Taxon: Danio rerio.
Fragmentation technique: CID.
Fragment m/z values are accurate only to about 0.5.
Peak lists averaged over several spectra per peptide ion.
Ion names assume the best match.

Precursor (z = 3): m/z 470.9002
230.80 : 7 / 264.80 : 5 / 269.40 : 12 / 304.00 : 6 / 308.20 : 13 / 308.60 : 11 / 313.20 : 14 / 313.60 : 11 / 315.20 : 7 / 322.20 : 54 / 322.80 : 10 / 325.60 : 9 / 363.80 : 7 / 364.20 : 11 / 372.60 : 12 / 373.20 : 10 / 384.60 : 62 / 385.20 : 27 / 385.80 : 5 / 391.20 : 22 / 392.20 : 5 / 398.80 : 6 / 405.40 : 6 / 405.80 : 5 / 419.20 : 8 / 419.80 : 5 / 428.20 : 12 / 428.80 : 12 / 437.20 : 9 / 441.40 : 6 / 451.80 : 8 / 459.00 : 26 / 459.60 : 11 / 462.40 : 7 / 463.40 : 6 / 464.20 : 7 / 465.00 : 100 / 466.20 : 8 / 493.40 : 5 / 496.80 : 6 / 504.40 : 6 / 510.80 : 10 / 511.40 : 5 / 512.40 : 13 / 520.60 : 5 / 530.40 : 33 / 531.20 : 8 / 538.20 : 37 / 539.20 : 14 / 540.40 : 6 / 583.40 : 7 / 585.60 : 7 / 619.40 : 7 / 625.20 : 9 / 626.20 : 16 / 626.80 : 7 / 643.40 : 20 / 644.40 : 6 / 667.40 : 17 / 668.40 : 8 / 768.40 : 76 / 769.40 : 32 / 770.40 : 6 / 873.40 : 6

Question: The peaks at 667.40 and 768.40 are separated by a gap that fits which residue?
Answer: Observed difference: 101.00. Matching residue: threonine (T). Residue mass: 101.05.

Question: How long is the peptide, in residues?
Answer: The peptide is 12 residues long.

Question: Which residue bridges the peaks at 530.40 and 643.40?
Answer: The gap equals 113.00 and corresponds to leucine or isoleucine (L/I), which has a residue mass of 113.08.

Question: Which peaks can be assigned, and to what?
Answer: 465.00 prec-H2O+++ | 768.40 y6+ | 384.60 y6++ | 322.20 b6++ | 538.20 y4+ | 530.40 b5+ | 769.40 y6+ isotope | 391.20 y3+ | 643.40 b6+ | 667.40 y5+ | 313.20 b6-H2O++ | 539.20 y4+ isotope | 372.60 b7++ | 510.80 b9++ | 437.20 b8++ | 668.40 y5+ isotope | 315.20 b3+ | 441.40 y7++ | 873.40 b8+ | 644.40 b6+ isotope | 392.20 y3+ isotope

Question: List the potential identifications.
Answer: INSNTITEFSER [0.99]

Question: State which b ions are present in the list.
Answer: b3, b5, b6, b7, b8 and b9.

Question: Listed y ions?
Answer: y3, y4, y5, y6 and y7.

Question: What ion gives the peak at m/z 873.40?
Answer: The peak at m/z 873.40 is the ion b8+, which here means the first 8 residues (INSNTITE), charge 1+.